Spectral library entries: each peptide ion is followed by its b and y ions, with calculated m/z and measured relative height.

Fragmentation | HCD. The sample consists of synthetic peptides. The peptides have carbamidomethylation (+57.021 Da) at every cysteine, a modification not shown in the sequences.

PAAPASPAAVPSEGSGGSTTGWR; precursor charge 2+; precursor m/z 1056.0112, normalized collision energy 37
169.097,83 <b2>; 175.119,12 <y1>; 240.134,100 <b3>; 337.187,17 <b4>; 361.198,2 <y2>
408.224,16 <b5>; 418.220,6 <y3>; 495.256,34 <b6>; 519.267,6 <y4>; 592.309,2 <b7>
620.315,3 <y5>; 639.789,2 <y13^2>; 663.346,2 <b8>; 689.323,1 <y14^2>; 707.347,2 <y6>
734.383,3 <b9>; 764.369,3 <y7>; 821.390,4 <y8>; 833.452,1 <b10>; 908.422,2 <y9>
965.444,15 <y10>; 1094.486,3 <y11>; 1181.518,5 <y12>; 1278.571,81 <y13>; 1377.639,11 <y14>
1448.676,7 <y15>; 1519.714,4 <y16>; 1616.766,26 <y17>; 1703.798,5 <y18>; 1774.835,2 <y19>
1871.888,3 <y20>

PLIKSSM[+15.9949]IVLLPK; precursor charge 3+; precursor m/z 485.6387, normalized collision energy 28
147.113,26 <y1>; 211.144,37 <b2>; 244.166,100 <y2>; 324.228,9 <b3>; 357.250,17 <y3>
387.215,14 <b7^2>; 443.757,20 <b8^2>; 470.334,21 <y4>; 493.291,25 <b9^2>; 549.833,16 <b10^2>
566.344,26 <y10^2>; 569.402,21 <y5>; 606.375,8 <b11^2>; 622.886,74 <y11^2>; 679.428,36 <y12^2>
682.486,11 <y6>; 886.507,9 <b8>; 985.575,7 <b9>; 1003.586,14 <y9>

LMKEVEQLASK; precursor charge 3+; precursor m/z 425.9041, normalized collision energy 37
147.113,100 <y1>; 234.145,60 <y2>; 245.132,6 <b2>; 305.182,47 <y3>; 418.266,22 <y4>
502.269,15 <b4>; 516.290,4 <y9^2>; 546.325,9 <y5>; 675.367,11 <y6>; 774.436,8 <y7>
903.478,13 <y8>

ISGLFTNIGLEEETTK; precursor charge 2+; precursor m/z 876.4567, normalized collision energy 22
147.113,3 <y1>; 201.123,4 <b2>; 248.160,5 <y2>; 258.145,16 <b3>; 349.208,7 <y3>
371.229,19 <b4>; 478.251,6 <y4>; 518.297,17 <b5>; 607.293,10 <y5>; 617.812,1 <y11^2>
619.345,5 <b6>; 691.346,7 <y12^2>; 733.388,14 <b7>; 736.336,16 <y6>; 747.888,4 <y13^2>
776.399,15 <y14^2>; 819.915,14 <y15^2>; 846.472,27 <b8>; 849.420,10 <y7>; 903.493,4 <b9>
906.441,100 <y8>; 1016.578,4 <b10>; 1019.526,23 <y9>; 1133.568,29 <y10>; 1145.620,3 <b11>
1234.616,52 <y11>; 1274.663,2 <b12>; 1381.685,48 <y12>; 1403.705,2 <b13>; 1494.769,1 <y13>
1504.753,1 <b14>; 1551.790,5 <y14>; 1605.801,1 <b15>; 1638.822,2 <y15>

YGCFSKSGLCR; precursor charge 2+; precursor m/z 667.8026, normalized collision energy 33
175.119,31 <y1>; 221.092,14 <b2>; 335.150,9 <y2>; 360.695,4 <y6^2>; 381.123,62 <b3>
404.211,7 <y7^2>; 477.745,15 <y8^2>; 505.255,23 <y4>; 557.760,65 <y9^2>; 586.271,78 <y10^2>
592.287,85 <y5>; 615.223,6 <b5>; 720.382,52 <y6>; 743.318,4 <b6>; 807.414,100 <y7>
830.350,4 <b7>; 954.483,66 <y8>; 1114.513,14 <y9>; 1171.535,14 <y10>

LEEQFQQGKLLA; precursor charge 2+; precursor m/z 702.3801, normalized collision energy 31
203.139,35 <y2>; 243.134,100 <b2>; 316.223,3 <y3>; 372.177,29 <b3>; 444.318,9 <y4>
500.235,28 <b4>; 501.340,26 <y5>; 544.772,7 <b9^2>; 601.314,11 <b10^2>; 629.398,14 <y6>
647.304,23 <b5>; 775.362,17 <b6>; 903.421,16 <b7>; 904.525,23 <y8>; 960.442,17 <b8>
1032.584,10 <y9>; 1088.537,20 <b9>; 1161.626,15 <y10>; 1201.621,29 <b10>; 1290.669,3 <y11>

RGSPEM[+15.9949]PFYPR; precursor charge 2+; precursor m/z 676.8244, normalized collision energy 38
175.119,75 <y1>; 214.130,7 <b2>; 272.172,73 <y2>; 301.162,30 <b3>; 337.650,30 <b6^2>
435.235,23 <y3>; 527.257,100 <b5>; 582.303,21 <y4>; 674.293,59 <b6>; 679.356,86 <y5>
918.414,19 <b8>; 1081.477,13 <b9>

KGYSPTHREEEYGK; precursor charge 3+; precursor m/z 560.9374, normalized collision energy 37
147.113,53 <y1>; 186.124,39 <b2>; 204.134,95 <y2>; 349.187,9 <b3>; 367.198,63 <y3>
436.219,8 <b4>; 455.717,4 <y7^2>; 464.243,3 <b8^2>; 496.240,13 <y4>; 524.246,10 <y8^2>
528.765,4 <b9^2>; 533.272,2 <b5>; 574.770,13 <y9^2>; 593.286,12 <b10^2>; 623.297,80 <y10^2>
625.283,8 <y5>; 634.320,2 <b6>; 657.807,39 <b11^2>; 666.813,58 <y11^2>; 739.339,11 <b12^2>
748.344,20 <y12^2>; 767.850,23 <b13^2>; 776.855,100 <y13^2>; 910.427,12 <y7>; 1047.485,13 <y8>
1148.533,8 <y9>; 1185.565,2 <b10>; 1245.586,27 <y10>; 1314.607,4 <b11>

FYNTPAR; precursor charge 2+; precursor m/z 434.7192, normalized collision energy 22
175.119,1 <y1>; 246.156,1 <y2>; 279.653,1 <y5^2>; 311.139,27 <b2>; 343.209,16 <y3>
361.185,3 <y6^2>; 425.182,6 <b3>; 444.257,16 <y4>; 526.230,3 <b4>; 558.299,100 <y5>
721.363,19 <y6>

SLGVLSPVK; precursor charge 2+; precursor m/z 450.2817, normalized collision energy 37
147.113,28 <y1>; 201.123,42 <b2>; 246.181,11 <y2>; 258.145,22 <b3>; 343.234,100 <y3>
357.213,9 <b4>; 430.266,42 <y4>; 543.350,20 <y5>; 642.419,5 <y6>; 699.440,56 <y7>
812.524,1 <y8>